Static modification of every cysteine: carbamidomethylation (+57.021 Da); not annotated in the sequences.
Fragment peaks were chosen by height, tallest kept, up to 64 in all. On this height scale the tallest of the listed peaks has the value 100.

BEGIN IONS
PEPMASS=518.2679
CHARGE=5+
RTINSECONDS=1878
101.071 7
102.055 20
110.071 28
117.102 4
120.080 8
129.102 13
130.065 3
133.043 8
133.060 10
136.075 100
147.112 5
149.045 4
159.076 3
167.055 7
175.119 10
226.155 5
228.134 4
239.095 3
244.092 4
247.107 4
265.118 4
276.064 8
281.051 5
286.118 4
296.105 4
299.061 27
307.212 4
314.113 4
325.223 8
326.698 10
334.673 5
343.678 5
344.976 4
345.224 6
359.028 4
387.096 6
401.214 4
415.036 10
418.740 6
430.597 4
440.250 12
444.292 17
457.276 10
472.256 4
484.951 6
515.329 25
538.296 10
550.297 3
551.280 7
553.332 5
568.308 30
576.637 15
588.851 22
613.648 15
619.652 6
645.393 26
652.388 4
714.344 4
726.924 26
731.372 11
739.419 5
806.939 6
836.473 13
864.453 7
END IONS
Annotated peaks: y1 at 175.119, y3 at 345.224, y4 at 444.292, y5 at 515.329, y6 at 652.388, y6^2 at 326.698, y7 at 739.419, y8 at 836.473, y8^2 at 418.740, y10^2 at 553.332, y11^2 at 588.851, y12^2 at 645.393, y12^3 at 430.597, y13^2 at 726.924, y13^3 at 484.951, y14^2 at 806.939, y14^3 at 538.296, y15^2 at 864.453, y15^3 at 576.637, y16^3 at 619.652, b2 at 226.155, b3 at 325.223, b4 at 440.250, b5 at 568.308, b6 at 731.372, b3-H2O at 307.212, b5-H2O at 550.297, b5-NH3 at 551.280, b6-NH3 at 714.344, int(DQ) at 244.092, int(DC) at 276.064, Q immonium at 101.071, E immonium at 102.055, H immonium at 110.071, C(cam) immonium at 133.043, Y immonium at 136.075
Candidate peptides: {"KPVDQYEDCYLARIPSHAVVAR": "high"}
Chemical formula: C114H179N33O34S; Calculated monoisotopic mass: 2586.3013 Da; Cleavages seen: 18 of 21; Protein: Serotransferrin (Tf, Q921I1); Precursor neutral mass: 2586.303 Da; Order taken from the database: K1-P2, R13-I14, V20-A21

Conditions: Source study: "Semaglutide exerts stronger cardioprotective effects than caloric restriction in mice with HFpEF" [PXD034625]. Material from Mus musculus was analysed. The sample: material: blood plasma. Protease used: trypsin. Fragmented using HCD.